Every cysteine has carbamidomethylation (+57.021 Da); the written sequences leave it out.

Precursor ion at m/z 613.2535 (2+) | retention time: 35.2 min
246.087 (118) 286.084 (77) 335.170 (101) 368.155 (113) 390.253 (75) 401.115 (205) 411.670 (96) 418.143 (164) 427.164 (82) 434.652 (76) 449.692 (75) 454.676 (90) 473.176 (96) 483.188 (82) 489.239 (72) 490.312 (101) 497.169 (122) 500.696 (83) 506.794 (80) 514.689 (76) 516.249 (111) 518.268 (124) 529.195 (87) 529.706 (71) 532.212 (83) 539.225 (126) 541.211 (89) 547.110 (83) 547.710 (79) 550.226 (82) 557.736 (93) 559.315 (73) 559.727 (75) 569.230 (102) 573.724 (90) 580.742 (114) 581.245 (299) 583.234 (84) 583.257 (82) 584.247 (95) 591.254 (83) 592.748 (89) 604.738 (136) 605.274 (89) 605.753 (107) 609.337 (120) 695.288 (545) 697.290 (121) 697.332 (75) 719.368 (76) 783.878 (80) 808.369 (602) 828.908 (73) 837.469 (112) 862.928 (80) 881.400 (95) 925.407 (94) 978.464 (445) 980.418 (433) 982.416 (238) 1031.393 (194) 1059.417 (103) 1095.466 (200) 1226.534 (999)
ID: MNGDLNDMGMK
Posterior probability: 99%
Mods: none
Molecular formula: C47H80N14O18S3
Precursor mass error: -1.0 ppm
Cleavages seen: 5 of 10
Order not fixed by the main ion series: M1-N2, G3-D4, D7-M8, G9-K11
Labelled peaks: {"246.087": "b2", "286.084": "b3-NH3", "335.170": "y3", "401.115": "b4-NH3", "418.143": "b4", "539.225": "y10-NH3 2+", "581.245": "y5", "604.738": "precursor-NH3 2+", "695.288": "y6", "808.369": "y7", "980.418": "y9"}

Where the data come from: Organism: Flavobacterium johnsoniae. Digestion: trypsin. The mass spectrometer used for acquisition was timsTOF Pro.